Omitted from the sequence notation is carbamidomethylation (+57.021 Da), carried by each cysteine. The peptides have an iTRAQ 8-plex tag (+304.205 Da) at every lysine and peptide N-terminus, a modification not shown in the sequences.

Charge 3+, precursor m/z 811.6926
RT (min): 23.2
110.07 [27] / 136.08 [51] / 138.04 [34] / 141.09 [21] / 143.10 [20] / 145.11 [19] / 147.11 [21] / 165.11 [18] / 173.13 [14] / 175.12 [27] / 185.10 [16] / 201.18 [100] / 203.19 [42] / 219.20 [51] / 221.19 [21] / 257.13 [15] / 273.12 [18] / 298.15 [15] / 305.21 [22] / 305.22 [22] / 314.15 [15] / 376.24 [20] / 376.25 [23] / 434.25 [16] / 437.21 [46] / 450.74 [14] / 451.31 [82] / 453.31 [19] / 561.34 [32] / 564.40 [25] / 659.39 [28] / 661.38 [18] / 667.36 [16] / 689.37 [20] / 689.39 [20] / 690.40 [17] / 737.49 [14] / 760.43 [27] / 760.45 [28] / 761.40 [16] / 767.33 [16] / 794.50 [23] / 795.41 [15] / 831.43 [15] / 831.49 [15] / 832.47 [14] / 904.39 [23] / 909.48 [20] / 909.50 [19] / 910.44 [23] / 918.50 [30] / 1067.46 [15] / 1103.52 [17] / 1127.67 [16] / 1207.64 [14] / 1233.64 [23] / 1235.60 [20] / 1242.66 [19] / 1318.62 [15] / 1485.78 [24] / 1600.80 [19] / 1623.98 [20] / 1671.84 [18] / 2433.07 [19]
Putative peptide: GGTFQNYYMYHGGTN[+0.9840]FDR
Match confidence: 90%
Explained intensity: 18%
Neutral mass: 2432.056 Da
Fragment annotation: [(175.12, "y1"), (437.21, "y3"), (767.33, "y7"), (904.39, "y8"), (1067.46, "y9"), (667.36, "b4"), (909.48, "b6"), (1235.60, "b8"), (273.12, "y2-NH3"), (110.07, "imm. H"), (136.08, "imm. Y")]

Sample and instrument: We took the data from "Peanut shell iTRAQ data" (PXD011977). In terms of species, the sample is from Arachis hypogaea. The sample: run type: fraction series; material: shell; extract: high-pH reversed-phase peptide fraction; itraq channels: mixed treatment conditions. The protease used was trypsin. Recorded on TripleTOF 5600.